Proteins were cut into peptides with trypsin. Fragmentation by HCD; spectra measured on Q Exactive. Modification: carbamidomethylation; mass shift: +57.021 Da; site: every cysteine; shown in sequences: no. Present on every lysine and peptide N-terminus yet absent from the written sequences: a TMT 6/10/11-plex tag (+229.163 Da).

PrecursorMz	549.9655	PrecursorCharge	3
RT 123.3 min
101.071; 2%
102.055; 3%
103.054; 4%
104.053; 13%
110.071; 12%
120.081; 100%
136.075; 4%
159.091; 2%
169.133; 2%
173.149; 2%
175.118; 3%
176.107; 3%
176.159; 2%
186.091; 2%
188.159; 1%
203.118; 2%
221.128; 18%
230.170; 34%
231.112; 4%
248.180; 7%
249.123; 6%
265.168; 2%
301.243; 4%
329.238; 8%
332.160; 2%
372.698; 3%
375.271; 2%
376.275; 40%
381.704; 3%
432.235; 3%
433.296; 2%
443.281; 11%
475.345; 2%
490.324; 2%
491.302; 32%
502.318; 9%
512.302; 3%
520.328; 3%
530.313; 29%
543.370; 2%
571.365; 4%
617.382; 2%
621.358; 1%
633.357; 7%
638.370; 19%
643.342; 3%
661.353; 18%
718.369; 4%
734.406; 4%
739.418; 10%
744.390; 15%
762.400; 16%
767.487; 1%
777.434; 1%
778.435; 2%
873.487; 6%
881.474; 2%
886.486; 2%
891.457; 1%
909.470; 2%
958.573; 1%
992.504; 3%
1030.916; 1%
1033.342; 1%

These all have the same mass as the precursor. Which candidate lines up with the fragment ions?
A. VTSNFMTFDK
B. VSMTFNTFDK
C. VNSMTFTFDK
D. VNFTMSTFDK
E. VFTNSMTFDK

Result: C, VNSMTFTFDK. b and y ions matched to peaks: 7 for A, 6 for B, 11 for C, 7 for D and 7 for E.

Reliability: 99%
Peak labels: 104.053 [Imm-M]; 120.081 [Imm-F]; 221.128 [internal TF-CO]; 230.170 [cleaved tag]; 231.112 [internal TF-H2O]; 249.123 [internal TF]; 301.243 [a1]; 329.238 [b1]; 376.275 [y1]; 443.281 [b2]; 491.302 [y2]; 502.318 [a3]; 512.302 [b3-H2O]; 530.313 [b3]; 633.357 [a4]; 638.370 [y3]; 643.342 [b4-H2O]; 661.353 [b4]; 734.406 [a5]; 739.418 [y4]; 744.390 [b5-H2O]; 762.400 [b5]; 881.474 [a6]; 886.486 [y5]; 891.457 [b6-H2O]; 909.470 [b6]; 992.504 [b7-H2O]